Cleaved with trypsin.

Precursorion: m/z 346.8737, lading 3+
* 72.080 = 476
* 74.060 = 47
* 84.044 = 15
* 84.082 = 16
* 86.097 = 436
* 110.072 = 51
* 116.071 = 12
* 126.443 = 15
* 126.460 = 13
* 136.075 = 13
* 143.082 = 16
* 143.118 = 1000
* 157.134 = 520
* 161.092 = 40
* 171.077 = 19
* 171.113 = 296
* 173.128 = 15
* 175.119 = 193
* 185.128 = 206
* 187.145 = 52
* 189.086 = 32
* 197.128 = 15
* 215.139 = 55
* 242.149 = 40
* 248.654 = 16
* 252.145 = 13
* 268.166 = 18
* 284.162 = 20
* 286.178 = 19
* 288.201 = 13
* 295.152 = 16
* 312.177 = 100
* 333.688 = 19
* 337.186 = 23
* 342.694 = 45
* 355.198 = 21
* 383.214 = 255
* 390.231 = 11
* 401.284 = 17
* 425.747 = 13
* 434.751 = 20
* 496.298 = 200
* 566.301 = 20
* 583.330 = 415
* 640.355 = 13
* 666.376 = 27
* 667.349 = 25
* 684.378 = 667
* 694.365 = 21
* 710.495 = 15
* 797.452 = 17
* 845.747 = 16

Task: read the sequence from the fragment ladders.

Since the precursor at m/z 346.8737 has charge 3+, its neutral mass is 1037.599 Da.

y ladder (C-terminus first), start = water + proton (19.018):
y1 175.119: +156.101 = R
y2 312.177: +137.058 = H
y3 383.214: +71.037 = A
y4 496.298: +113.084 = L/I
y5 583.330: +87.032 = S
y6 684.378: +101.048 = T
Remainder from the last y ion to MH+: 354.23 = a gap, not read here

The b ladder begins at 1.007 (a proton) and is read from the N-terminus:
b2 171.113: +170.106 = a gap that may be A + V, or G + L/I (this step gives no order)
b3 242.149: +71.036 = A

The complement of y 684.378 lies 113.09 from b 242.149: L/I

Reading, N- to C-terminus: {170.106}ALTSLAHR (unresolved stretches are given as masses). Each L may be isoleucine.

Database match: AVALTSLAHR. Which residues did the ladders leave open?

- AV: calculated 170.106, observed 170.106
Whole peptide: calculated 1037.598 Da, measured 1037.599.

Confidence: 99%
Fragment matches: 175.12 y1, 312.18 y2, 383.21 y3, 496.30 y4, 248.65 y4++, 583.33 y5, 684.38 y6, 342.69 y6++, 434.75 y8++, 171.11 b2, 242.15 b3, 295.15 y2-NH3, 566.30 y5-NH3, 667.35 y6-NH3, 333.69 y6-H2O++, 390.23 y7-H2O++, 425.75 y8-H2O++, 143.12 a2, 157.13 int AL-CO, 161.09 int TS-CO, 171.08 int TS-H2O, 185.13 int AL, 187.15 int LT-CO, 189.09 int TS, 197.13 int LT-H2O, 215.14 int LT, 268.17 int ALT-H2O, 286.18 int ALT, 72.08 imm. V, 74.06 imm. T, 86.10 imm. L/I, 110.07 imm. H